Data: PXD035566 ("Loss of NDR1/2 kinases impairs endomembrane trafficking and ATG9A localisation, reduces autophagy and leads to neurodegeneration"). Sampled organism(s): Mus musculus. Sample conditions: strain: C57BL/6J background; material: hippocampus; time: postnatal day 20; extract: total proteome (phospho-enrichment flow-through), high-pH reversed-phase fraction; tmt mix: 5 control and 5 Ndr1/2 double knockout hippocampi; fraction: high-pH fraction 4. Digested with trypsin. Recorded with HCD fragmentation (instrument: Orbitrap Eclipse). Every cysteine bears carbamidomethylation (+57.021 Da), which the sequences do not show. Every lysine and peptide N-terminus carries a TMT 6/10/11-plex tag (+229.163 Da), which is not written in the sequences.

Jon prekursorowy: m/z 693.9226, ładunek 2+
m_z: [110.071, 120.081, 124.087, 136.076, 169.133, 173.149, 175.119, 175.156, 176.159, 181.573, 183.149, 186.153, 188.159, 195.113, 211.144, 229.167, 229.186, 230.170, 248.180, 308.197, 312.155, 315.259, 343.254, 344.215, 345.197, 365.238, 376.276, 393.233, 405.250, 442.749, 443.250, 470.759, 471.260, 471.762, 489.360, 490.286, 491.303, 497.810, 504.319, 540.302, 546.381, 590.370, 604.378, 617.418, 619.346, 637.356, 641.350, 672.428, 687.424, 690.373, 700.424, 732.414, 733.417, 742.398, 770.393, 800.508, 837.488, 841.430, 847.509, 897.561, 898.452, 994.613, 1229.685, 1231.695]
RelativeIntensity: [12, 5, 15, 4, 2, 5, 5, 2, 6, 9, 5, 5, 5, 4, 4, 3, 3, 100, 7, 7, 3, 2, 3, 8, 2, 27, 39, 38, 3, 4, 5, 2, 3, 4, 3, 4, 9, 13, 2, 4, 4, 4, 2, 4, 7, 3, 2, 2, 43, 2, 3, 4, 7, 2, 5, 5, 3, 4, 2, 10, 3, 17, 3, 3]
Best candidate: YPPLPVDK (0.99)
Matched intensity: 68%
Bonds covered: 7 of 7
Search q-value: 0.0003
Protein: Receptor-type tyrosine-protein phosphatase alpha (Ptpra, P18052)
Species: Mus musculus
Measured neutral mass: 1385.831 Da
Order taken from the database: none
Identified fragments: {"y1": 376.276, "y2": 491.303, "y3": 590.370, "y4": 687.424, "y4²⁺": 344.215, "y5": 800.508, "y6": 897.561, "y7": 994.613, "y7²⁺": 497.810, "b1": 393.233, "b2": 490.286, "b4": 700.424, "a1": 365.238, "a4": 672.428, "int(PL-CO)": 183.149, "int(PP)": 195.113, "int(PL)": 211.144, "int(PPL)": 308.197, "int(PVD)": 312.155, "int(PPLP)": 405.250, "int(PPLPV)": 504.319, "int(PPLPVD)": 619.346, "immonium Y": 136.076, "tag ion": 230.170}